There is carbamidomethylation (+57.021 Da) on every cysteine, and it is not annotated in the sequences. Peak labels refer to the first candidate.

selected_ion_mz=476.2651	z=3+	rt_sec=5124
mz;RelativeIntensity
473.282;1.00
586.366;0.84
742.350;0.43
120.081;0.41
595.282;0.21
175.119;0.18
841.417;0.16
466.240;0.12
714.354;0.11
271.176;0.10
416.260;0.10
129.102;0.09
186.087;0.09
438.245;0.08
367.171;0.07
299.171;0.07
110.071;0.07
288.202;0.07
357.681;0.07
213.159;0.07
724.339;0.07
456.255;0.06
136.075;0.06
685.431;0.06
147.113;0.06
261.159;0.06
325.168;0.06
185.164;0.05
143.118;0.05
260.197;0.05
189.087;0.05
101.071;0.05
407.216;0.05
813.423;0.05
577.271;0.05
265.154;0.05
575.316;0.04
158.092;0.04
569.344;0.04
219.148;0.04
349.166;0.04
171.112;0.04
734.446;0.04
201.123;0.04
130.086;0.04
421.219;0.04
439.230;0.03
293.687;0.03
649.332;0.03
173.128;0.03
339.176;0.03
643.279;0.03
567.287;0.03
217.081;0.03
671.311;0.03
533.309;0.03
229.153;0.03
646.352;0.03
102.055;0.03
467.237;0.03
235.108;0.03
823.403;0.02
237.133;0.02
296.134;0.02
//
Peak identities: 101.071 [a2] | 102.055 [imm(E)] | 110.071 [imm(H)] | 120.081 [imm(F)] | 143.118 [int LG-CO] | 158.092 [y1-NH3] | 171.112 [int LG] | 175.119 [y1] | 185.164 [int VL-CO] | 186.087 [int GQ] | 213.159 [int VL] | 237.133 [int HV] | 271.176 [y2-NH3] | 288.202 [y2] | 293.687 [y5²⁺] | 296.134 [int GTH] | 299.171 [int LGQ] | 339.176 [a4] | 367.171 [b4] | 416.260 [y3] | 438.245 [a5] | 456.255 [y4-NH3] | 466.240 [b5] | 473.282 [y4] | 567.287 [a6] | 569.344 [y5-NH3] | 577.271 [b6-H2O] | 586.366 [y5] | 595.282 [b6] | 685.431 [y6] | 714.354 [a7] | 724.339 [b7-H2O] | 742.350 [b7] | 813.423 [a8] | 823.403 [b8-H2O] | 841.417 [b8]
Rank 1: AGTHVEFVLGQIR [0.99]
PTMs: none
Elemental formula: C64H103N19O18
Theoretical neutral mass: 1425.7728 Da
Mass error: +0.4 ppm
Backbone bonds with an ion: 9 of 12
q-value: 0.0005
Order not fixed by the main ion series: A1-H4

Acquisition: The protease used was trypsin. Data were collected with HCD fragmentation on Q Exactive Plus.